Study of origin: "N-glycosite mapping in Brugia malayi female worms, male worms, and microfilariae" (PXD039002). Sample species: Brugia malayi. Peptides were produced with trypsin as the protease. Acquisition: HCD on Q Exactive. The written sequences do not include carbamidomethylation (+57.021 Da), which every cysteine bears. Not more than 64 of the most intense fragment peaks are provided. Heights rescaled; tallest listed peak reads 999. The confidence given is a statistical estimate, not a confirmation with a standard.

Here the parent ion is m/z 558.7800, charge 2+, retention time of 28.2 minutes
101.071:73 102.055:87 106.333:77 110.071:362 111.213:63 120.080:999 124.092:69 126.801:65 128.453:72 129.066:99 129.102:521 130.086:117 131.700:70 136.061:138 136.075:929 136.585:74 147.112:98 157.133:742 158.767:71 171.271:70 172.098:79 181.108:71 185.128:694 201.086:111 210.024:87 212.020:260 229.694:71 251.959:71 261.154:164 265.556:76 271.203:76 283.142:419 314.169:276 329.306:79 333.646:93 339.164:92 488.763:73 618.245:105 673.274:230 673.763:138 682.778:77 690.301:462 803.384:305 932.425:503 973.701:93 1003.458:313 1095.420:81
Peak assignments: y1 +K at 147.112; y2 +N at 261.154; y6 at 690.301; y7 +I at 803.384; y8 +E at 932.425; y9 +A at 1003.458; b2 +IA at 185.128; b3 +E at 314.169; y1-H2O at 129.102; y1-NH3 at 130.086; y6-NH3 at 673.274; a2 at 157.133; immonium E at 102.055
Best candidate: IAEINGEENK (0.99)
PTMs: none | Theoretical neutral mass: 1115.5459 Da | Precursor mass error: -0.4 ppm | Share of listed intensity explained: 46% | Backbone bonds with an ion: 6 of 9 | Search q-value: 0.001 | Protein match: Serrate RNA effector molecule homolog (Bm3078, A0A4E9F7N9) | Residues: 244-253 | Observed mass: 1115.545 Da | Residues whose order the peaks leave open: N5-E8